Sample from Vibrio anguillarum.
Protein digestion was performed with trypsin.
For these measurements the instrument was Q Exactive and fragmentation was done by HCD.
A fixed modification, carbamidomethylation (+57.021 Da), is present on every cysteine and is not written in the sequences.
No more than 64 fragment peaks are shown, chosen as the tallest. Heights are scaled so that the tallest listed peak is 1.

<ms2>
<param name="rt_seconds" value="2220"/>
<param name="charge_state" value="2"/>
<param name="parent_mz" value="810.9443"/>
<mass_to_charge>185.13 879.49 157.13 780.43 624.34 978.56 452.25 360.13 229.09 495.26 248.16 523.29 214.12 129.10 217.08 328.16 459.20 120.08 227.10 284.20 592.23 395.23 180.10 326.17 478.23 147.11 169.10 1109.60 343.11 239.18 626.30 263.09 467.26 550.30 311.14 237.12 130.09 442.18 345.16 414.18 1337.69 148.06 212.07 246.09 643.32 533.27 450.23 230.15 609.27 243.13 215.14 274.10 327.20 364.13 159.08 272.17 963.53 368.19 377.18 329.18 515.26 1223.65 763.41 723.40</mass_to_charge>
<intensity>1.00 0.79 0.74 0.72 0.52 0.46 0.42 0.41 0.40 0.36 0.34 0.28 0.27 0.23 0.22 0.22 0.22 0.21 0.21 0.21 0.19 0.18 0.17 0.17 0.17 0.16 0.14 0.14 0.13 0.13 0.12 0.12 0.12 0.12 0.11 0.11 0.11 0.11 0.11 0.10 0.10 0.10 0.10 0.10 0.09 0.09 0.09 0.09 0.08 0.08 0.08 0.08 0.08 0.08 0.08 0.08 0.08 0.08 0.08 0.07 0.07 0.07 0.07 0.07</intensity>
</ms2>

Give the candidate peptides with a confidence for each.
ALVNNMVVGVTAGFTK
Conf.: secure
Close rivals: none found

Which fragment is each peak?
[(120.08, "imm F"), (129.10, "y1-H2O+"), (130.09, "y1-NH3+"), (147.11, "y1+"), (157.13, "a2+"), (185.13, "b2+"), (214.12, "VN internal"), (229.09, "NN internal"), (230.15, "y2-H2O+"), (246.09, "NM internal"), (248.16, "y2+"), (284.20, "b3+"), (327.20, "LVN internal"), (328.16, "VNN internal"), (329.18, "GVTA internal"), (345.16, "NMV internal"), (360.13, "NNM internal"), (377.18, "TAGF internal"), (395.23, "y3+"), (452.25, "y4+"), (459.20, "VNNM internal"), (495.26, "b5-NH3+"), (523.29, "y5+"), (624.34, "y6+"), (626.30, "b6-NH3+"), (643.32, "b6+"), (723.40, "y7+"), (780.43, "y8+"), (879.49, "y9+"), (978.56, "y10+"), (1109.60, "y11+"), (1223.65, "y12+"), (1337.69, "y13+")]

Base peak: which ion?
Peak at m/z 185.13, assigned b2+: the first 2 residues (AL), charge 1+.

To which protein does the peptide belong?
Large ribosomal subunit protein uL6 (rplF, A0A191W6I6), residues 70 to 85.